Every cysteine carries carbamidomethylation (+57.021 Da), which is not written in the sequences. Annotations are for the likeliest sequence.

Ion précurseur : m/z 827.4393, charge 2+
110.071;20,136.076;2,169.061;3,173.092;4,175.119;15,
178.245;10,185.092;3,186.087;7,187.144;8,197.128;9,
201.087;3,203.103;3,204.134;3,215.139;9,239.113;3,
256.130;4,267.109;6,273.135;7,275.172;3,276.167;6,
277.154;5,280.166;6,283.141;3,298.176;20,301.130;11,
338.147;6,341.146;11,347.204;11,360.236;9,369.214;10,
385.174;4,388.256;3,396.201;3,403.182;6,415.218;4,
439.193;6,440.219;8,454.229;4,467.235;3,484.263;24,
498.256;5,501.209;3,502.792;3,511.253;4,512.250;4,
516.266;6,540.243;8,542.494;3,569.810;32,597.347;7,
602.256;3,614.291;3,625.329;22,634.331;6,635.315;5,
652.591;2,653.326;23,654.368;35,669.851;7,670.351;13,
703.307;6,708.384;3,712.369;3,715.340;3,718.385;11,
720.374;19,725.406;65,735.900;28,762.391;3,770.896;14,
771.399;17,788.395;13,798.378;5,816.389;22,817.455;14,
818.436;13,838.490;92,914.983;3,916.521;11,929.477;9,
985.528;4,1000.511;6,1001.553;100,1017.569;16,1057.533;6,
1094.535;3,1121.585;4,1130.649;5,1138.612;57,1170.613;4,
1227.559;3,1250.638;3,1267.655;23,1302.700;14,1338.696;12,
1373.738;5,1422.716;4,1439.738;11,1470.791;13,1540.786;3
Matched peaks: y1 +R = 175.119 | y2 +T = 276.167 | y3 +A = 347.204 | y4 +H = 484.263 | y5 +I = 597.347 | y6 +G = 654.368 | y7 +A = 725.406 | y8 +L = 838.490 | y9 +Y = 1001.553 | y10 +H = 1138.612 | y10++ = 569.810 | y11 +E = 1267.655 | y11++ = 634.331 | y12 +A = 1338.696 | y12++ = 669.851 | y13 +T = 1439.738 | y13++ = 720.374 | y14 +T = 1540.786 | y14++ = 770.896 | b2 +IT = 215.139 | b5 +TAE = 516.266 | b6 +H = 653.326 | b7 +Y = 816.389 | b8 +L = 929.477 | b9 +A = 1000.511 | b10 +G = 1057.533 | b11 +I = 1170.613 | y4-NH3 = 467.235 | y7-NH3 = 708.384 | y10-NH3 = 1121.585 | y11-NH3 = 1250.638 | y11-H2O++ = 625.329 | y13-NH3 = 1422.716 | y14-NH3++ = 762.391 | b2-H2O = 197.128 | b3-H2O = 298.176 | b4-H2O = 369.214 | b5-H2O = 498.256 | b6-H2O = 635.315 | b7-H2O = 798.378 | a2 = 187.144 | a7 = 788.395 | p-H2O++ = 818.436 | internal TA = 173.092 | internal TT-H2O = 185.092 | internal AE = 201.087 | internal TT = 203.103 | internal EH-CO = 239.113 | internal EH = 267.109 | internal HY-CO = 273.135 | internal YL = 277.154 | internal HY = 301.130 | internal AEH = 338.147 | internal TTAE = 403.182 | internal TAEH = 439.193 | internal AEHY = 501.209 | immonium H = 110.071 | immonium Y = 136.076 | y14++ iso1 = 771.399
Peptide call: ITTAEHYLAGIHATR
Confidence: very strong
PTMs: none
Chemical formula: C73H116N22O22
Calculated mass: 1652.8635 Da
Intensity explained: 76%
Bond coverage: 14 of 14
Measured neutral mass: 1652.864 Da
Cleavage: one end was not made by the enzyme
Residues the ladder does not order: none

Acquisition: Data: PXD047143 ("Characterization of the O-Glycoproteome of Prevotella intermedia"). The sample comes from Prevotella intermedia ATCC 25611 = DSM 20706. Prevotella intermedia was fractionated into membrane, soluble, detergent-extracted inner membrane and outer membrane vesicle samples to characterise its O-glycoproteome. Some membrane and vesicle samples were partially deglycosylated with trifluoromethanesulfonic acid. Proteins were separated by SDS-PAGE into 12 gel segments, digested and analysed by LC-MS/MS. Experimental condition: strain: ATCC 25611. Enzyme used for proteolysis: trypsin. Run on Orbitrap Fusion Lumos.